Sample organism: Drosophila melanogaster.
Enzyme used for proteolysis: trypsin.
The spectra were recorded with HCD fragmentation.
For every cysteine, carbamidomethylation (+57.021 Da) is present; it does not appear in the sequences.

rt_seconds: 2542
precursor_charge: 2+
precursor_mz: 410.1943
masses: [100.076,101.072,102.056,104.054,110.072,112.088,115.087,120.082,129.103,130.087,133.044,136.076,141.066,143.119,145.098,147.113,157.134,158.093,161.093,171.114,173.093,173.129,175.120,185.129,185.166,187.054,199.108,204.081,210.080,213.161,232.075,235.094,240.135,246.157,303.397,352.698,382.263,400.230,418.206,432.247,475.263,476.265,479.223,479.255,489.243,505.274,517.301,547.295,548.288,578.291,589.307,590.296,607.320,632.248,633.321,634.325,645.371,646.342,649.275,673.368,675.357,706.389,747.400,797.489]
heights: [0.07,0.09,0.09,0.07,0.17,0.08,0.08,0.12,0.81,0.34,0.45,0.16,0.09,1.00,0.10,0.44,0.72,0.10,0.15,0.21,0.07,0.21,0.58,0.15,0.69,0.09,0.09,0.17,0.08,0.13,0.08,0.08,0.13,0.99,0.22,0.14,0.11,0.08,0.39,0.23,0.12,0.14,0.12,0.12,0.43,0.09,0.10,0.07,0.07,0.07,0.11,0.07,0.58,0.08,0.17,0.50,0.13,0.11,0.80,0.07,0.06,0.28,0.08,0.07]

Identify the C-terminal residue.
Arginine, symbol R.

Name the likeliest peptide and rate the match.
GICAGDAR, 99%

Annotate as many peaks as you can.
175.120: y1 | 246.157: y2 | 418.206: y4 | 489.243: y5 | 649.275: y6 | 171.114: b2 | 158.093: y1-NH3 | 632.248: y6-NH3 | 143.119: a2 | 112.088: imm R-NH3 | 133.044: imm C(cam)

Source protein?
Protoporphyrinogen oxidase (Ppox, Q9U8D0), residues 167 to 174.

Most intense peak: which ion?
The peak at m/z 143.119 is assigned to a2, which represents the first 2 residues (GI), charge 1+, minus CO.